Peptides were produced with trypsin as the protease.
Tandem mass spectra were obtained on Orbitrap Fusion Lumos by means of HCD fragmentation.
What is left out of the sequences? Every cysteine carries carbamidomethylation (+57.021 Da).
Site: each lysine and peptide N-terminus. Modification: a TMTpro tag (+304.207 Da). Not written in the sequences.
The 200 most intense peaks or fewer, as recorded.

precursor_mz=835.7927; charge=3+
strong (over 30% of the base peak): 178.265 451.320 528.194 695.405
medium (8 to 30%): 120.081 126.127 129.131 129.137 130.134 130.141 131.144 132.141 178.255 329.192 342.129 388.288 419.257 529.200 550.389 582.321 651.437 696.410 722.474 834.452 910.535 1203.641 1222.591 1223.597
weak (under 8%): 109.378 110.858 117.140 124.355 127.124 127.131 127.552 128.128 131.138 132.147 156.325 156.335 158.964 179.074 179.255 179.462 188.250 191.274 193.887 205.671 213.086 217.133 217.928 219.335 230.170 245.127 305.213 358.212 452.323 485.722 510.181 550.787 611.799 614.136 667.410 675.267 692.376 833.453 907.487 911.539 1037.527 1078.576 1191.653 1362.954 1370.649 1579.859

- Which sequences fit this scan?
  {"NYIPDEADFLLGMATVK": 0.99}

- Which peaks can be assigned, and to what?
  120.081 [F immonium]; 126.127 [tag reporter]; 127.124 [tag reporter]; 127.131 [tag reporter]; 128.128 [tag reporter]; 129.131 [tag reporter]; 129.137 [tag reporter]; 130.134 [tag reporter]; 130.141 [tag reporter]; 131.138 [tag reporter]; 131.144 [tag reporter]; 132.141 [tag reporter]; 132.147 [tag reporter]; 213.086 [int. PD]; 305.213 [intact tag]; 342.129 [int. PDE]; 419.257 [b1]; 451.320 [y1]; 452.323 [y1 M+1]; 528.194 [int. PDEAD]; 529.200 [int. PDEAD M+1]; 550.389 [y2]; 582.321 [b2]; 651.437 [y3]; 667.410 [a3]; 675.267 [int. PDEADF]; 695.405 [b3]; 696.410 [b3 M+1]; 722.474 [y4]; 907.487 [b5]; 910.535 [y6]; 911.539 [y6 M+1]; 1222.591 [b8]; 1223.597 [b8 M+1]

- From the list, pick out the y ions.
  y1, y2, y3, y4 and y6.

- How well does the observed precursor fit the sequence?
  From the calculated m/z, 835.7900, an error of +3.2 ppm follows.

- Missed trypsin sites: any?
  No.